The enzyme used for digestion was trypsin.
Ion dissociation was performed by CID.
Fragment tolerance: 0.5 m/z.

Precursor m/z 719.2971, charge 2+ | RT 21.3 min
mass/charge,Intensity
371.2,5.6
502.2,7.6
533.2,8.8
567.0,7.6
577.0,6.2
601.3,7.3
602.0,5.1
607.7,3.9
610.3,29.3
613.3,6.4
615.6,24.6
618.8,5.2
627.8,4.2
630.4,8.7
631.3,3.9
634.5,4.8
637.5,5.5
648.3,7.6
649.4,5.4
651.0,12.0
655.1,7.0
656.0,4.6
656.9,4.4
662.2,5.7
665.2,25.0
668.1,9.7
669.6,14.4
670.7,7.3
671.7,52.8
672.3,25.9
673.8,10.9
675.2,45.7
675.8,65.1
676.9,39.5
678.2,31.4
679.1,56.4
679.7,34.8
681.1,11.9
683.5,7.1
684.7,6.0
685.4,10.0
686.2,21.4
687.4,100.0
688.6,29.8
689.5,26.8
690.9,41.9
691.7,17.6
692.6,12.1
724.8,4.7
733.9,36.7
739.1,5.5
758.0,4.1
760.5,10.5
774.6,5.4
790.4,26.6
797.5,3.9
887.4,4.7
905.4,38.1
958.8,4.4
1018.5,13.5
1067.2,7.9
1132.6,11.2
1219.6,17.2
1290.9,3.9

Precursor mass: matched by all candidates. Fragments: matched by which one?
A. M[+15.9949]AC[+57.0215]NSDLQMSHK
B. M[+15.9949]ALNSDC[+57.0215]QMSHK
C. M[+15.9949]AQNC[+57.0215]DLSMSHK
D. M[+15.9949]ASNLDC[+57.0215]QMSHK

D, peptide M[+15.9949]ASNLDC[+57.0215]QMSHK. For the b and y ions, the match counts are 7 for A, 11 for B, 6 for C and 14 for D.

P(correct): 99%
Peaks accounted for: y3 371.2, y4 502.2, b5 533.2, y9(2+) 567.0, y10(2+) 610.3, y5-NH3 613.3, y5 630.4, b6 648.3, y6 790.4, y7-H2O 887.4, y7 905.4, y8 1018.5, y9 1132.6, y10 1219.6